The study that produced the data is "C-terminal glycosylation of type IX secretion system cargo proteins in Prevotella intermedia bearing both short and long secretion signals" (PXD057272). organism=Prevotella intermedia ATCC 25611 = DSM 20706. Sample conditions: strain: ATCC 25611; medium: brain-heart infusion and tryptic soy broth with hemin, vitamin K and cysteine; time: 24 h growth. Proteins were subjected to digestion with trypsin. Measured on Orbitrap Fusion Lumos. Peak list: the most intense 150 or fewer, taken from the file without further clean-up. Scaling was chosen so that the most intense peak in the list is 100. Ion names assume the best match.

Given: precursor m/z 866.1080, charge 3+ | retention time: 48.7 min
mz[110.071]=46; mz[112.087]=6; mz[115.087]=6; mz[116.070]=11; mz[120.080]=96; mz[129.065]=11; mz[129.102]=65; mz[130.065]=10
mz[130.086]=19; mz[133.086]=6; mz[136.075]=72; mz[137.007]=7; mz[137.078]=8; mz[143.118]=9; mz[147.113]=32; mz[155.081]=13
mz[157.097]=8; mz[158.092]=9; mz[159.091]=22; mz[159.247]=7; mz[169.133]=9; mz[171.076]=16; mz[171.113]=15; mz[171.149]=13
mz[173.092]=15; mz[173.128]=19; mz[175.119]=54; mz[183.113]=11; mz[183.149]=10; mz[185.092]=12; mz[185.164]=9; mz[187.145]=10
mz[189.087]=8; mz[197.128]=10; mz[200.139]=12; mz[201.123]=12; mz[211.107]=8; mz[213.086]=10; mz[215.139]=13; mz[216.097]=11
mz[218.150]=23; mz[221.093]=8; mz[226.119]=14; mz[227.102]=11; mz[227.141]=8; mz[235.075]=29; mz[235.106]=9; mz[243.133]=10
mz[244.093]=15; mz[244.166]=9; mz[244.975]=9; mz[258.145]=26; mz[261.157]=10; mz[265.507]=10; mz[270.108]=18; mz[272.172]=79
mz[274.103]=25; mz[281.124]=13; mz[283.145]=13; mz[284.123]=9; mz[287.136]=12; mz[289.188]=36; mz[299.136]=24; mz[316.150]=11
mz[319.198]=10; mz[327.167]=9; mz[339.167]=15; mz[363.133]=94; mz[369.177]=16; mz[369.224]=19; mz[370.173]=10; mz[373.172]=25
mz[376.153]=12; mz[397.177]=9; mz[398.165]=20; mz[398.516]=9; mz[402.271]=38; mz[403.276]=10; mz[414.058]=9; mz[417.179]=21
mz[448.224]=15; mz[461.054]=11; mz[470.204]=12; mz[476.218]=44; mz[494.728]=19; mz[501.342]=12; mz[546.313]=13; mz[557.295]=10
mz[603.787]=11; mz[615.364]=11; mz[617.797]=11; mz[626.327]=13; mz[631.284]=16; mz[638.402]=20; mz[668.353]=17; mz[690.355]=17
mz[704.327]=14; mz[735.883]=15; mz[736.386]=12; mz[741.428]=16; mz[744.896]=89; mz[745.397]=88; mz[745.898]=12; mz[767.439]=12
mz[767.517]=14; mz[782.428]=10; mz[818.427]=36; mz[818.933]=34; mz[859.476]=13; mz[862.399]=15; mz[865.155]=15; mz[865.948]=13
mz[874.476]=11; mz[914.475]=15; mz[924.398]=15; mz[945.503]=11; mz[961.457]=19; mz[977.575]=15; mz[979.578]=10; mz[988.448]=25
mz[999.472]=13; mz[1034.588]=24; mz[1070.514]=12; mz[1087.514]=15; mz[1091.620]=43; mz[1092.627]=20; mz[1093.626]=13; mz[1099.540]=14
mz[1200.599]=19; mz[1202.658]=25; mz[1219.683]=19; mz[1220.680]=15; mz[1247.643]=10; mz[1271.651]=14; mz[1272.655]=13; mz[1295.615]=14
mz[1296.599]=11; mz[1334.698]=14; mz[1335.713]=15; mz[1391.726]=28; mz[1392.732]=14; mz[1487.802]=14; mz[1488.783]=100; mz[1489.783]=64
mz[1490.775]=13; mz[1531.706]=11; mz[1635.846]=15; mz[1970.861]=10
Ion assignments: y_1 147.113, y_2 218.150, y_3 289.188, y_4 402.271, y_5 501.342, y_6 638.402, y_7 767.439, y_9 977.575, y_10 1034.588, y_11 1091.620, y_11²⁺ 546.313, y_12 1219.683, y_13 1334.698, y_14 1391.726, y_15 1488.783, y_15²⁺ 744.896, y_16 1635.846, y_16²⁺ 818.427, y_22³⁺ 745.397, b_2 235.075, b_3 363.133, b_4 476.218, b_6 704.327, b_8 862.399, b_9 961.457, y_1-H2O 129.102, y_1-NH3 130.086, y_2-H2O 200.139, y_2-NH3 201.123, y_12-NH3 1202.658, y_15-H2O²⁺ 735.883, b_2-CH4SO 171.076, b_3-CH4SO 299.136, a_4 448.224, internal-AV-CO 143.118, internal-PG 155.081, internal-AV 171.113, internal-LE-CO 215.139, internal-SQ 216.097, internal-LE 243.133, internal-N[Deamidated]Q 244.093, internal-SAV 258.145, internal-PGN[Deamidated] 270.108, internal-DSA 274.103, internal-LDS 316.150, internal-DSAV 373.172, internal-PGN[Deamidated]Q 398.165, internal-FPGN[Deamidated] 417.179, immonium H 110.071, immonium F 120.080, y_4 M+1 403.276, y_15-H2O²⁺ M+1 736.386, y_16²⁺ M+1 818.933, y_11 M+1 1092.627, y_11 M+2 1093.626, y_12 M+1 1220.680, y_14 M+1 1392.732, y_15 M+1 1489.783, y_15 M+2 1490.775
Peptide: M[Oxidation]SQLLDSAVFPGN[Deamidated]QGGPLEHVIAAK (95%)
PTMs: oxidation on M1 and deamidation on N13
Chemical formula: C114H182N30O37S
Bond coverage: 20 of 24
Protein: Serine hydroxymethyltransferase (glyA, A0A2G8I1R4)
Residues: 254-278
Observed mass: 2595.302 Da
Residues the ladder does not order: M1-S2, L5-D6, S7-A8, P17-L18